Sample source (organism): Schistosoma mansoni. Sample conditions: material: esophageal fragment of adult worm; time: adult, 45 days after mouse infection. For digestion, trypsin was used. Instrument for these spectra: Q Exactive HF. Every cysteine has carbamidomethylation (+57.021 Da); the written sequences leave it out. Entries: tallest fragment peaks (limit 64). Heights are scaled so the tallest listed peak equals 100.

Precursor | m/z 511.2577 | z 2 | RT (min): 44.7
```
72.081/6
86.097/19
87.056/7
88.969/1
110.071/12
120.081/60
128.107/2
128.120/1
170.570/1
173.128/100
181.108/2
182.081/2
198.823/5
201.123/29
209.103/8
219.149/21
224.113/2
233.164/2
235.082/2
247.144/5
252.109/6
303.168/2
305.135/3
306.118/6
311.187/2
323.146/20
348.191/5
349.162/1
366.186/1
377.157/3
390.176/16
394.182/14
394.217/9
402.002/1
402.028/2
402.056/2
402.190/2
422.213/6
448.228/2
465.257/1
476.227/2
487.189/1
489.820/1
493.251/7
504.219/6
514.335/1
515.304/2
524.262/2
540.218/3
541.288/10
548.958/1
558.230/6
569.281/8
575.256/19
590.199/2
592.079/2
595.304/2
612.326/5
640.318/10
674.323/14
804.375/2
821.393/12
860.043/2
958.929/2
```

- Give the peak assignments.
  - y1, 182.08
- y3, 390.18
- y4, 504.22
- y5, 575.26
- y6, 674.32
- y7, 821.39
- b2, 201.12
- b3, 348.19
- y4-NH3, 487.19
- y5-NH3, 558.23
- a2, 173.13
- int HA-CO, 181.11
- int HA, 209.10
- int FV-CO, 219.15
- int NH-CO, 224.11
- int FV, 247.14
- int NH, 252.11
- int ANH, 323.15
- int ANHA, 394.18
- int VANH, 422.21
- V immonium, 72.08
- L/I immonium, 86.10
- N immonium, 87.06
- H immonium, 110.07
- F immonium, 120.08

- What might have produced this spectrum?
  {"SLFVANHAY": "firm, 99%"}

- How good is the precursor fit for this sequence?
  The m/z should be 511.2587 in theory, so the error is -2.0 ppm.

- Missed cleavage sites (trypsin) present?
  Zero missed sites.

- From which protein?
  Fructose-bisphosphate aldolase (P53442), residues 355 to 363.